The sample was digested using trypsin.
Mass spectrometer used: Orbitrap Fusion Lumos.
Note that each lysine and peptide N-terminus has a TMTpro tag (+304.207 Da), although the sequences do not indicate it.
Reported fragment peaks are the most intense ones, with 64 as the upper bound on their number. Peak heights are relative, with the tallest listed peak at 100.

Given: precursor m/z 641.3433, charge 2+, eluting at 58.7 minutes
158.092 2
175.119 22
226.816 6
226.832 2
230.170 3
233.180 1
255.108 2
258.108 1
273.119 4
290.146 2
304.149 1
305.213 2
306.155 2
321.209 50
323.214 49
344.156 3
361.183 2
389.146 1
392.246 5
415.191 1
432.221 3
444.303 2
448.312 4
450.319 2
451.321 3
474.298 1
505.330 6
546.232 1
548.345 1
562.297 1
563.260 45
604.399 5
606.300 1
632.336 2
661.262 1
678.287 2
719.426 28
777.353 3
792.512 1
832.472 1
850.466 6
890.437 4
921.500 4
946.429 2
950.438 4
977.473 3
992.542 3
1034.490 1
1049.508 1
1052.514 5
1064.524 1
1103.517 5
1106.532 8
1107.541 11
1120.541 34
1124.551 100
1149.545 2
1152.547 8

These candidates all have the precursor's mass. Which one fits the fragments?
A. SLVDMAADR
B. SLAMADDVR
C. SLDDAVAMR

A = SLVDMAADR.

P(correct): 99%
Annotated peaks: y1-NH3 = 158.092 | y1 = 175.119 | internal-AAD = 258.108 | y2-NH3 = 273.119 | y2 = 290.146 | intact tag = 305.213 | y3-NH3 = 344.156 | y3 = 361.183 | internal-DMAA = 389.146 | b1 = 392.246 | y4-NH3 = 415.191 | y4 = 432.221 | b2 = 505.330 | y5-NH3 = 546.232 | y5 = 563.260 | b3 = 604.399 | precursor-H2O++ = 632.336 | y6-NH3 = 661.262 | y6 = 678.287 | b4 = 719.426 | y7 = 777.353 | b5 = 850.466 | y8 = 890.437 | b6 = 921.500 | b7 = 992.542